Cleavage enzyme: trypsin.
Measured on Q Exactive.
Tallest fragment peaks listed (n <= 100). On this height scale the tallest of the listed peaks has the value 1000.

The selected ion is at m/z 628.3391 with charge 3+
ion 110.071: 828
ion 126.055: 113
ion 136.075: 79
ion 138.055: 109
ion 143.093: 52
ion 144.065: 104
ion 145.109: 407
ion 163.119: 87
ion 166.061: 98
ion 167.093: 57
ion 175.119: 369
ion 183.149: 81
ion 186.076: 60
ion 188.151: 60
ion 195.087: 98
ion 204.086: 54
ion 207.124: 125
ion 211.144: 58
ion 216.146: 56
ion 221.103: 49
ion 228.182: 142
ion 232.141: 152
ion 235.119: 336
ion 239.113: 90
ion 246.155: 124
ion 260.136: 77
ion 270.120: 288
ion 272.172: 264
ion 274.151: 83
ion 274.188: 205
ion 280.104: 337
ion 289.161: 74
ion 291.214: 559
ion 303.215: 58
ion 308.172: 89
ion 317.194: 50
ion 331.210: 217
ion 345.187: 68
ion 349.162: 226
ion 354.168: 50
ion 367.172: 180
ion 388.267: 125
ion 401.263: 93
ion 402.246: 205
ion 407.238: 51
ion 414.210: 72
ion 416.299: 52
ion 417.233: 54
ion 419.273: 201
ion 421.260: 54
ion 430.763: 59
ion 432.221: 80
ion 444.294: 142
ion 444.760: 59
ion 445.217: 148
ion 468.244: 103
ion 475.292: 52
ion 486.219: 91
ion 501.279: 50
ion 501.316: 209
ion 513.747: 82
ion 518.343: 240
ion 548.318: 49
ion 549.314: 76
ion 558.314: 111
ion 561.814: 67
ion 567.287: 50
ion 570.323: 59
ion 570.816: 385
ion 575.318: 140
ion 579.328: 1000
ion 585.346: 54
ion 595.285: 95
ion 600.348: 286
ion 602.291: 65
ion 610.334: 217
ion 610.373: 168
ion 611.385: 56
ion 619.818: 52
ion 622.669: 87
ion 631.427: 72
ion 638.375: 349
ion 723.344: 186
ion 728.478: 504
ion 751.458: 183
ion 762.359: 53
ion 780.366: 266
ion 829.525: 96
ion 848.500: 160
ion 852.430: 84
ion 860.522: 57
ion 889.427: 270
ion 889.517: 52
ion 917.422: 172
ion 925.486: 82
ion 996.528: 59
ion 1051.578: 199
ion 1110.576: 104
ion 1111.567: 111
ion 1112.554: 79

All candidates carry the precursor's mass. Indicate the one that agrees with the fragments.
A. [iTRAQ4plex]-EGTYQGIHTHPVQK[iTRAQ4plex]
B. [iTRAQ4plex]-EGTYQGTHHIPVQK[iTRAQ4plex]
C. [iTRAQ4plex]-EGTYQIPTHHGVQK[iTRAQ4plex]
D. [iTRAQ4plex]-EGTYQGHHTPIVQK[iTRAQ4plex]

D

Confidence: 0.99
Fragment ions: {"291.214": "y1", "419.273": "y2", "518.343": "y3", "631.427": "y4", "728.478": "y5", "829.525": "y6", "274.151": "b1", "432.221": "b3", "595.285": "b4", "723.344": "b5", "780.366": "b6", "917.422": "b7", "274.188": "y1-NH3", "401.263": "y2-H2O", "402.246": "y2-NH3", "501.316": "y3-NH3", "414.210": "b3-H2O", "762.359": "b6-H2O", "246.155": "a1", "567.287": "a4", "889.427": "a7", "622.669": "p-NH3^3+", "110.071": "imm. H", "136.075": "imm. Y", "145.109": "whole tag"}